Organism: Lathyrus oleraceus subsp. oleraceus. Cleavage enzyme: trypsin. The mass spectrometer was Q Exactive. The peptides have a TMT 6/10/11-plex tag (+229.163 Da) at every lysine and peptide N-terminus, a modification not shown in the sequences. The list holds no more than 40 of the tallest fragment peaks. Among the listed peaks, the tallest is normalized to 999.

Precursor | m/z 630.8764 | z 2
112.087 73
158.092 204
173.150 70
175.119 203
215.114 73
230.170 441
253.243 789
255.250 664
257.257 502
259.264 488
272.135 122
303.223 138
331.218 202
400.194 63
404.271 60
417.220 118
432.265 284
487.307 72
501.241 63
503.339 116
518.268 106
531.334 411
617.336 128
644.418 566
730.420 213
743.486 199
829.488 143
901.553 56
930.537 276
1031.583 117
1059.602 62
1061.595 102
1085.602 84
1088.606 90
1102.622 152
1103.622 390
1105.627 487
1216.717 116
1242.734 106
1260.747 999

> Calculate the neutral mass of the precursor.
1259.738 Da, the result of (m/z minus 1.00728) times 2.

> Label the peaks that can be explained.
y1 +R 175.119 | y5 417.220 | y6 +T 518.268 | y7 +V 617.336 | y8 +L 730.420 | y9 +V 829.488 | y10 +T 930.537 | b1 +T 331.218 | b2 +T 432.265 | b3 +V 531.334 | b4 +L 644.418 | b5 +V 743.486 | b7 +TG 901.553 | y1-NH3 158.092 | y2-NH3 215.114 | y3-NH3 272.135 | y5-NH3 400.194 | y6-NH3 501.241 | a1 303.223 | a2 404.271 | a3 503.339 | precursor 1260.747 | R-NH3 immonium 112.087 | intact tag 230.170

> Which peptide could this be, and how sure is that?
TTVLVTGAGGR (confidence 0.99)

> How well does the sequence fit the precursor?
The calculated value is m/z 630.8773, and the resulting error is -1.4 ppm.

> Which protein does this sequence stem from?
NAD(P)-binding domain-containing protein (KIW84_034442, A0A9D4Y402, Pisum sativum), residues 81 to 91 (other genes whose proteins hold it: 1).